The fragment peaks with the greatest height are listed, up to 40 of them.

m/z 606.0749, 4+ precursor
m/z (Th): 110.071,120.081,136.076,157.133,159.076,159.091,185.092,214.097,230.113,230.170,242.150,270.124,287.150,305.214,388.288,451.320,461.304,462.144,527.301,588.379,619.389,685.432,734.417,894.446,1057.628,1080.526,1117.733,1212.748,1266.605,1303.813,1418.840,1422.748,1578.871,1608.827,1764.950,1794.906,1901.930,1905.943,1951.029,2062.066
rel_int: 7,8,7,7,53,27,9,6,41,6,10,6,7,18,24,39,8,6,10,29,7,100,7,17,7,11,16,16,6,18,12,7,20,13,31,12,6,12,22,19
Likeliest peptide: TGALQWWC(cam)DWK(tmtpro)PHK(tmtpro) (prob. 99%)
Modifications: carbamidomethylation on C8, a TMTpro tag on K11 and a TMTpro tag on K14
Mass error: -0.2 ppm
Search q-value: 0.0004
Protein match: Tectonin beta-propeller repeat-containing protein 1 (Tecpr1, Q3ZBA0)
Location: 617-630
Taxon: Rattus norvegicus
Measured neutral mass: 2420.270 Da
Ion assignments:
- 110.07: imm H
- 159.08: b2
- 159.09: imm W
- 230.11: b3
- 242.15: int(LQ)
- 305.21: intact tag
- 451.32: y1
- 462.14: int(WC(cam)D)
- 588.38: y2
- 619.39: int(WK(tmtpro))
- 685.43: y3
- 734.42: int(DWK(tmtpro))
- 894.45: int(C(cam)DWK(tmtpro))
- 1117.73: y4
- 1303.81: y5
- 1418.84: y6
- 1578.87: y7
- 1764.95: y8
- 1951.03: y9
- 2062.07: y10-NH3

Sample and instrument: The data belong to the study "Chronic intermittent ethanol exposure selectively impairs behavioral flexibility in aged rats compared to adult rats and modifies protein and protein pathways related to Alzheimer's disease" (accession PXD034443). Species sampled: Rattus norvegicus. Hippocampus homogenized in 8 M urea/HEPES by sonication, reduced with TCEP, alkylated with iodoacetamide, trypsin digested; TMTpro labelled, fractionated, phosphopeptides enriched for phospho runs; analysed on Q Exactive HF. Sample conditions: material: hippocampus; time: young adult (8 weeks old at start); tmt mix: ethanol gavage and water gavage rats; fraction: 15. Digestion: trypsin. The mass spectrometer used for acquisition was Q Exactive HF.